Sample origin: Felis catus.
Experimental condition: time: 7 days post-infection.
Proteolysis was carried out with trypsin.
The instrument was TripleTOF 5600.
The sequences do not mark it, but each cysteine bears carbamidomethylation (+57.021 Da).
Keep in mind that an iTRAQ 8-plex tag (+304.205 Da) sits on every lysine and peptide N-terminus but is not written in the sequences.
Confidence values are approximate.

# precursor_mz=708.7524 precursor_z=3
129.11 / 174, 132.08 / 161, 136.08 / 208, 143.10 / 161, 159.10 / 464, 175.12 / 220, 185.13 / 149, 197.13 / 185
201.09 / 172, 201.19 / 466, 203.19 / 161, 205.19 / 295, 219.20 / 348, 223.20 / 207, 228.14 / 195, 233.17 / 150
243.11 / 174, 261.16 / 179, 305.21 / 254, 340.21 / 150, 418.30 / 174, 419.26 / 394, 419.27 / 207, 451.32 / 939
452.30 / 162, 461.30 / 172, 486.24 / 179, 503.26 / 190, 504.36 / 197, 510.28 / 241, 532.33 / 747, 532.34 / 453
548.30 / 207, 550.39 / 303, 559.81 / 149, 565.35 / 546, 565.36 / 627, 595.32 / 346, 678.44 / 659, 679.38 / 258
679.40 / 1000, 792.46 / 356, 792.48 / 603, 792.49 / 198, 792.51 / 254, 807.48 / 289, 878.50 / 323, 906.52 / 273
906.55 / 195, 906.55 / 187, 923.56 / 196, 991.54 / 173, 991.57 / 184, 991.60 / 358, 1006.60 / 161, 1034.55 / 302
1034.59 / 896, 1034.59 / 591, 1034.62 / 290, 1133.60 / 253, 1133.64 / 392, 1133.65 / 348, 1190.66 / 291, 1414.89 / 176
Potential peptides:
- NIFLNQVLAEINK | firm, 99%
Modified residues: only the fixed ones
Chemical formula: C83[13C]14H162N24[15N]2O26
Precursor error: -9.9 ppm
Matched intensity: 32%
Precursor neutral mass: 2123.235 Da
Order not fixed by the main ion series: L8-A9
Marked peaks: b1 419.26; y1 451.32; b2 532.34; y2 565.36; y3 678.44; b3 679.40; b4 792.49; y4 807.48; b5 906.52; y6 991.60; a6 1006.60; b6 1034.59; b7 1133.65